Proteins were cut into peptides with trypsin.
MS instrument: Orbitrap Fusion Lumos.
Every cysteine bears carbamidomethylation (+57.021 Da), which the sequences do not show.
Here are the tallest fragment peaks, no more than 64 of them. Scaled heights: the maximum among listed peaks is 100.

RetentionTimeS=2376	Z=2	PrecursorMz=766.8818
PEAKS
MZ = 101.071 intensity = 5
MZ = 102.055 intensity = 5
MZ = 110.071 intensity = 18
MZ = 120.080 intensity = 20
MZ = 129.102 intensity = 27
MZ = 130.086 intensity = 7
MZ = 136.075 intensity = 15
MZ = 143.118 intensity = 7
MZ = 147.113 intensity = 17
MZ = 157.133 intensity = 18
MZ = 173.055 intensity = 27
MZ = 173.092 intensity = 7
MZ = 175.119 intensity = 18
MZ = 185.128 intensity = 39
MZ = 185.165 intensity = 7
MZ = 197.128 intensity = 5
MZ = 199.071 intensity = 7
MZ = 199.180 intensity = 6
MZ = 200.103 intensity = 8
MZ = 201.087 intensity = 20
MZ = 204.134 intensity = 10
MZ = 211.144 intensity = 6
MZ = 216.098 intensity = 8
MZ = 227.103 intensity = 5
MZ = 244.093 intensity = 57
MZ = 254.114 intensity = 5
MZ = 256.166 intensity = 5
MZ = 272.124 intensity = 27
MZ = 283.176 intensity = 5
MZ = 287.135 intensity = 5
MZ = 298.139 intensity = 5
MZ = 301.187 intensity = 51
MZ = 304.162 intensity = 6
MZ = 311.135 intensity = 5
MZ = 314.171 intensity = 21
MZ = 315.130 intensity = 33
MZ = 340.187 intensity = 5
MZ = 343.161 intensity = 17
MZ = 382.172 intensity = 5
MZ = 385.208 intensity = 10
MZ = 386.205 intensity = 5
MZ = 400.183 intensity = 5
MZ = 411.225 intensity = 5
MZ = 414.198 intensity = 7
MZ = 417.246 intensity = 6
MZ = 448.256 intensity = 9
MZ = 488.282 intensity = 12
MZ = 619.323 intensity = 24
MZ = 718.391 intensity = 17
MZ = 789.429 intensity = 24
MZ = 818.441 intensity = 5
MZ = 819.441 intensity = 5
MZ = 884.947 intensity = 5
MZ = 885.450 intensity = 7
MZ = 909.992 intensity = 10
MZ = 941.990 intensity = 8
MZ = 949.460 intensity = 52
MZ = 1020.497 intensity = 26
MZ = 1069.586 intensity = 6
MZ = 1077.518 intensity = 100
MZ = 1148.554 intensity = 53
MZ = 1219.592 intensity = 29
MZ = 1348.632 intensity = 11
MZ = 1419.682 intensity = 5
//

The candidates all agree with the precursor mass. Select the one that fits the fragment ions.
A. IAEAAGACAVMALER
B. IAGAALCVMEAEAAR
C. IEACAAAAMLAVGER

A. A count of matched b and y ions gives 17 for A, 4 for B and 5 for C.

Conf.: confident
What each peak is:
E immonium: 102.055
a2: 157.133
int AE-CO: 173.092
y1: 175.119
b2: 185.128
int AAG: 200.103
int AE: 201.087
int AEA-H2O: 254.114
int AEA: 272.124
y2-NH3: 287.135
y2: 304.162
b3: 314.171
int AEAA: 343.161
b4: 385.208
y3: 417.246
y4: 488.282
y5: 619.323
y6: 718.391
y7: 789.429
y8: 949.460
y9: 1020.497
y10: 1077.518
y11: 1148.554
y12: 1219.592
y13: 1348.632
y14: 1419.682
Probable co-eluting peptide: DGAAVIM[+15.9949]STHNIHLLEQFPGK [z=3] - y1 147.113, b2 173.055, y2 204.134, b3 244.093, y3 301.187, b4 315.130, b5 414.198, y4 448.256, y7 818.441